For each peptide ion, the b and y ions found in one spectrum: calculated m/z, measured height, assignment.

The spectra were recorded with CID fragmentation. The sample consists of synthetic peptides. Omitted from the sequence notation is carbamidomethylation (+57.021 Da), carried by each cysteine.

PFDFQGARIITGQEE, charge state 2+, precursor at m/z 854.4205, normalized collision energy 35
- 277.103, 4 y2+
- 360.155, 16 b3+
- 405.162, 3 y3+
- 460.225, 2 b8++
- 462.183, 8 y4+
- 507.224, 5 b4+
- 508.772, 2 y9++
- 516.767, 4 b9++
- 563.231, 35 y5+
- 573.309, 3 b10++
- 623.833, 3 b11++
- 635.282, 11 b5+
- 652.343, 3 b12++
- 674.846, 2 y12++
- 676.315, 12 y6+
- 692.304, 1 b6+
- 716.373, 38 b13++
- 732.360, 2 y13++
- 763.341, 7 b7+
- 780.894, 64 b14++
- 789.399, 7 y7+
- 805.894, 1 y14++
- 919.442, 18 b8+
- 945.500, 13 y8+
- 1016.537, 7 y9+
- 1032.526, 24 b9+
- 1073.559, 31 y10+
- 1145.610, 100 b10+
- 1201.617, 10 y11+
- 1246.658, 39 b11+
- 1303.679, 9 b12+
- 1348.686, 10 y12+
- 1431.738, 11 b13+
- 1463.713, 9 y13+

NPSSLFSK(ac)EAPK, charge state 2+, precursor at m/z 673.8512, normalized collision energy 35
- 212.103, 5 b2+
- 244.166, 15 y2+
- 299.135, 5 b3+
- 315.203, 11 y3+
- 351.195, 7 y6++
- 386.167, 5 b4+
- 424.729, 2 y7++
- 444.245, 7 y4+
- 452.232, 1 b8++
- 481.271, 10 y8++
- 499.251, 18 b5+
- 516.753, 2 b9++
- 524.787, 3 y9++
- 568.303, 21 y10++
- 600.798, 6 b11++
- 614.351, 16 y5+
- 616.830, 73 y11++
- 646.320, 38 b6+
- 701.383, 41 y6+
- 733.352, 6 b7+
- 848.451, 100 y7+
- 903.457, 4 b8+
- 961.535, 39 y8+
- 1032.500, 8 b9+
- 1048.567, 47 y9+
- 1103.537, 23 b10+
- 1135.599, 13 y10+
- 1200.589, 8 b11+

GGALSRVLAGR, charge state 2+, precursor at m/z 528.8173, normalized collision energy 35
- 175.119, 26 y1+
- 186.087, 21 b3+
- 232.140, 20 y2+
- 271.656, 25 b6++
- 299.171, 8 b4+
- 303.178, 46 y3+
- 336.219, 7 y6++
- 379.735, 11 y7++
- 386.203, 8 b5+
- 416.262, 72 y4+
- 436.277, 11 y8++
- 441.761, 5 b10++
- 471.796, 16 y9++
- 500.307, 20 y10++
- 515.330, 100 y5+
- 542.305, 33 b6+
- 641.373, 25 b7+
- 671.431, 3 y6+
- 754.457, 67 b8+
- 758.463, 5 y7+
- 825.494, 64 b9+
- 882.516, 80 b10+

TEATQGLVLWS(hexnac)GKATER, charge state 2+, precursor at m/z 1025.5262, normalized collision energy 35
- 403.182, 8 b4+
- 405.209, 16 y3+
- 476.246, 43 y4+
- 531.241, 5 b5+
- 588.262, 5 b6+
- 604.341, 10 y5+
- 661.363, 84 y6+
- 675.357, 4 y10++
- 701.346, 23 b7+
- 731.899, 4 y11++
- 760.409, 6 y12++
- 800.415, 34 b8+
- 873.949, 31 b15++
- 874.963, 13 y14++
- 910.481, 47 y15++
- 913.499, 22 b9+
- 938.470, 12 b16++
- 951.474, 62 y7+
- 975.002, 8 y16++
- 1099.578, 31 b10+
- 1137.553, 62 y8+
- 1250.638, 100 y9+
- 1349.706, 48 y10+
- 1389.690, 4 b11+
- 1446.711, 7 b12+
- 1462.790, 9 y11+
- 1519.812, 25 y12+
- 1574.806, 4 b13+
- 1645.843, 12 b14+
- 1647.870, 5 y13+
- 1746.891, 7 b15+
- 1875.933, 9 b16+

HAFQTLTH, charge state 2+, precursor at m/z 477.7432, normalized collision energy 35
- 156.077, 44 y1+
- 209.103, 71 b2+
- 242.619, 1 b4++
- 257.124, 33 y2+
- 349.685, 1 b6++
- 356.172, 12 b3+
- 370.208, 7 y3+
- 373.695, 5 y6++
- 400.208, 12 b7++
- 409.214, 11 y7++
- 471.256, 10 y4+
- 484.230, 3 b4+
- 585.278, 6 b5+
- 599.315, 14 y5+
- 698.362, 32 b6+
- 746.383, 100 y6+
- 799.410, 56 b7+
- 817.420, 36 y7+

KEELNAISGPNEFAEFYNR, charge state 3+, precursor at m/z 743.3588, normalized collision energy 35
- 258.145, 2 b2+
- 289.162, 8 y2+
- 300.150, 1 y4++
- 343.179, 1 b6++
- 387.187, 1 b3+
- 399.721, 4 b7++
- 443.237, 3 b8++
- 452.225, 29 y3+
- 471.748, 2 b9++
- 473.725, 9 y7++
- 500.271, 3 b4+
- 538.246, 2 y8++
- 577.296, 4 b11++
- 595.267, 2 y9++
- 599.294, 39 y4+
- 614.314, 12 b5+
- 641.817, 22 b12++
- 643.794, 29 y10++
- 672.304, 52 y11++
- 685.352, 30 b6+
- 715.352, 17 b13++
- 715.820, 100 y12++
- 728.336, 44 y5+
- 750.870, 3 b14++
- 772.362, 20 y13++
- 798.436, 54 b7+
- 799.373, 70 y6+
- 807.881, 8 y14++
- 815.391, 24 b15++
- 864.902, 4 y15++
- 885.468, 25 b8+
- 888.926, 24 b16++
- 921.444, 4 y16++
- 942.489, 20 b9+
- 946.442, 30 y7+
- 970.457, 8 b17++
- 985.966, 5 y17++
- 1027.479, 8 b18++
- 1039.542, 2 b10+
- 1050.487, 6 y18++
- 1075.484, 8 y8+
- 1153.585, 1 b11+
- 1189.527, 1 y9+
- 1282.627, 3 b12+
- 1286.580, 3 y10+
- 1343.601, 1 y11+

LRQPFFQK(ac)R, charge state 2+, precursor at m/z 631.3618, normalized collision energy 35
- 270.192, 25 b2+
- 310.679, 2 y4++
- 345.224, 9 y2+
- 384.214, 3 y5++
- 395.224, 3 b6++
- 398.251, 17 b3+
- 432.740, 7 y6++
- 459.253, 2 b7++
- 473.283, 14 y3+
- 495.304, 2 b4+
- 496.769, 3 y7++
- 544.306, 21 b8++
- 574.820, 20 y8++
- 620.352, 21 y4+
- 642.372, 11 b5+
- 767.420, 7 y5+
- 789.441, 21 b6+
- 864.473, 100 y6+
- 917.499, 26 b7+
- 992.531, 51 y7+
- 1087.605, 27 b8+

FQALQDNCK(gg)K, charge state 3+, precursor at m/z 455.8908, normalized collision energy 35
- 147.113, 1 y1+
- 275.144, 2 y3++
- 276.134, 30 b2+
- 332.166, 6 y4++
- 347.171, 9 b3+
- 389.251, 10 y2+
- 460.255, 4 b4+
- 510.251, 17 y7++
- 545.769, 100 y8++
- 549.281, 8 y3+
- 588.314, 3 b5+
- 610.280, 7 b9++
- 663.324, 3 y4+
- 703.341, 3 b6+
- 778.351, 6 y5+
- 906.410, 1 y6+

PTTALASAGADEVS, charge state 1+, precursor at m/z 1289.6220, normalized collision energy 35
- 371.193, 2 b4+
- 449.188, 1 y4+
- 484.277, 26 b5+
- 520.225, 3 y5+
- 555.314, 100 b6+
- 577.246, 5 y6+
- 642.346, 47 b7+
- 648.284, 16 y7+
- 713.383, 51 b8+
- 735.316, 75 y8+
- 770.404, 30 b9+
- 806.353, 50 y9+
- 841.441, 2 b10+
- 919.437, 36 y10+
- 956.468, 2 b11+
- 990.474, 12 y11+
- 1085.511, 64 b12+
- 1091.521, 11 y12+
- 1184.579, 3 b13+
- 1192.569, 2 y13+

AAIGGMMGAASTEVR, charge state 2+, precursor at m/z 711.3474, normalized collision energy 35
- 256.166, 2 b3+
- 274.187, 9 y2+
- 313.187, 2 b4+
- 370.208, 2 b5+
- 403.230, 10 y3+
- 461.227, 1 y9++
- 501.249, 16 b6+
- 504.278, 23 y4+
- 555.258, 7 y11++
- 583.768, 10 y12++
- 591.310, 47 y5+
- 632.289, 33 b7+
- 640.310, 55 y13++
- 662.347, 53 y6+
- 675.829, 4 y14++
- 689.311, 15 b8+
- 733.384, 26 y7+
- 760.348, 22 b9+
- 790.405, 100 y8+
- 831.385, 31 b10+
- 918.417, 12 b11+
- 921.446, 63 y9+
- 1019.465, 3 b12+
- 1052.486, 13 y10+
- 1109.508, 16 y11+
- 1148.507, 5 b13+
- 1166.529, 26 y12+
- 1247.576, 8 b14+

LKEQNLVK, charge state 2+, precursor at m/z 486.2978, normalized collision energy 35
- 147.113, 3 y1+
- 242.186, 14 b2+
- 246.181, 3 y2+
- 359.265, 2 y3+
- 371.229, 6 b3+
- 429.756, 41 y7++
- 473.308, 4 y4+
- 601.367, 11 y5+
- 726.414, 5 b6+
- 730.409, 100 y6+
- 825.483, 20 b7+
- 858.504, 3 y7+

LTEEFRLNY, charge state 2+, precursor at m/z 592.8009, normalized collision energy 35
- 182.081, 12 y1+
- 215.139, 26 b2+
- 296.124, 15 y2+
- 344.182, 7 b3+
- 388.701, 2 b6++
- 409.208, 12 y3+
- 445.243, 14 b7++
- 473.224, 21 b4+
- 485.735, 16 y7++
- 502.264, 90 b8++
- 536.259, 17 y8++
- 565.309, 30 y4+
- 620.293, 7 b5+
- 712.378, 57 y5+
- 776.394, 28 b6+
- 841.420, 43 y6+
- 889.478, 39 b7+
- 970.463, 100 y7+
- 1003.521, 31 b8+
- 1071.510, 11 y8+

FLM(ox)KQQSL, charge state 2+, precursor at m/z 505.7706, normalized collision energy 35
- 219.134, 21 y2+
- 261.160, 30 b2+
- 332.678, 2 b5++
- 347.193, 6 y3+
- 375.694, 13 y6++
- 396.707, 7 b6++
- 408.195, 35 b3+
- 432.236, 29 y7++
- 440.223, 69 b7++
- 475.251, 3 y4+
- 536.290, 3 b4+
- 603.346, 37 y5+
- 664.349, 11 b5+
- 750.381, 100 y6+
- 792.407, 40 b6+
- 863.466, 2 y7+
- 879.439, 4 b7+